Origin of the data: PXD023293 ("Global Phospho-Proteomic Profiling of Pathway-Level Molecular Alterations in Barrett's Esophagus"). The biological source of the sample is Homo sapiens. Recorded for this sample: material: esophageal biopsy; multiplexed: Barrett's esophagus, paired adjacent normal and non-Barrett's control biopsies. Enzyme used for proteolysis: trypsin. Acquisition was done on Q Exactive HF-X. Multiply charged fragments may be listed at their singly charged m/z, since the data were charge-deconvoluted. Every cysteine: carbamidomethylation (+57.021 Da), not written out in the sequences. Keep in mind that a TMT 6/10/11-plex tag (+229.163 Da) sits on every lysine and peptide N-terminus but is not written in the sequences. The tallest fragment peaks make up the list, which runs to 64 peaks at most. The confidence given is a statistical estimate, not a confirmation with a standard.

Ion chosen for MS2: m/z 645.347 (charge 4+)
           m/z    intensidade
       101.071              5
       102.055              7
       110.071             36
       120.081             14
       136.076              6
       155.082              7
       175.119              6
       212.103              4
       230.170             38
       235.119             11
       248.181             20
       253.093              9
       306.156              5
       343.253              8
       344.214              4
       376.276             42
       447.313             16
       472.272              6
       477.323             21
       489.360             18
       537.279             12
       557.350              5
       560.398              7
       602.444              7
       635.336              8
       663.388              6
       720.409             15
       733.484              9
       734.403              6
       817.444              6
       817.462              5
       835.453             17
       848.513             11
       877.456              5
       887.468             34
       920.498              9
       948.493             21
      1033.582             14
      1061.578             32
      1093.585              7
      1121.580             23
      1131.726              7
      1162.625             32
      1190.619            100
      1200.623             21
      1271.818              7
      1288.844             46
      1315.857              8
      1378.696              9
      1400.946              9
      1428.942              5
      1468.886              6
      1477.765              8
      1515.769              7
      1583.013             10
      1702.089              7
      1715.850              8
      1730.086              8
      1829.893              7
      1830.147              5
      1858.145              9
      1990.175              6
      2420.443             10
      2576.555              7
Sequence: LVDNTDPHAWVVQGPGGETK (99%)
Mods: only the fixed ones
Chemical formula: C109[13C]8H182N28[15N]2O35
Share of listed intensity explained: 32%
Bonds covered: 11 of 19
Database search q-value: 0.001
Source protein: Envoplakin (EVPL, Q92817)
Protein positions: 439-458
Protein's organism: Homo sapiens
Stretches of unproven order: V2-D3, N4-D6, P7-H8, A9-W10, V12-G14, G17-E18
Marked peaks: 101.071 = immonium Q, 102.055 = immonium E, 110.071 = immonium H, 212.103 = int GPG, 230.170 = tag ion, 306.156 = int PHA, 343.253 = b1, 376.276 = y1, 477.323 = y2, 557.350 = b3, 663.388 = y4, 720.409 = y5, 817.462 = y6, 887.468 = b6, 1093.585 = a8, 1121.580 = b8, 1378.696 = b10, 1477.765 = b11